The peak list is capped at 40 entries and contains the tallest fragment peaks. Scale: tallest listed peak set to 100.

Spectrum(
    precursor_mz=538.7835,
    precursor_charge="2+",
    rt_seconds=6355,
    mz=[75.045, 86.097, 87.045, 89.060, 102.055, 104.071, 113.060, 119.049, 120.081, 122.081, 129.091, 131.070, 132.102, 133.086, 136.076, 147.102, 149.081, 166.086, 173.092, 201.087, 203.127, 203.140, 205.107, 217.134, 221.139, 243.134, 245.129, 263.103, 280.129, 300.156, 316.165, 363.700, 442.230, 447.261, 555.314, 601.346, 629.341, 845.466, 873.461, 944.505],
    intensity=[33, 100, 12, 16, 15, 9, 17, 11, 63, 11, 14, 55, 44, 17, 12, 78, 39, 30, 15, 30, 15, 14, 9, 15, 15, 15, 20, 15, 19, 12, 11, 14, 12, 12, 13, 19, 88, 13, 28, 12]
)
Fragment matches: 86.097 L/I immonium, 102.055 E immonium, 120.081 F immonium, 166.086 y1, 173.092 a2, 201.087 b2, 263.103 y2-NH3, 280.129 y2, 300.156 b3, 442.230 b5, 555.314 b6
Peptide call: AEVAALLENF, probability 99%
Modified residues: none | Elemental formula: C49H77N11O16 | Calculated monoisotopic mass: 1075.5550 Da | Precursor mass error: -2.3 ppm | Protein's organism: Homo sapiens | Neutral mass: 1075.552 Da

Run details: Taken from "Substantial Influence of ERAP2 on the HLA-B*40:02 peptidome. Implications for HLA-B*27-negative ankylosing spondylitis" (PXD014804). The sample was taken from Homo sapiens. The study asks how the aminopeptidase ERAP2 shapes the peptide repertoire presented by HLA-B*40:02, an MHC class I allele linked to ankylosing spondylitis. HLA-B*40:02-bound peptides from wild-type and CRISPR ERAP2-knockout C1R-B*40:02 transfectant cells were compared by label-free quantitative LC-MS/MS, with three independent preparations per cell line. Experimental condition: strain: HMy2.C1R transfected with HLA-B*40:02; material: B lymphoblastoid cells; extract: HLA class I-bound peptides (W6/32 immunoaffinity, acid elution). Which protease was used? None; the peptides were measured undigested. Setup: Q Exactive, HCD.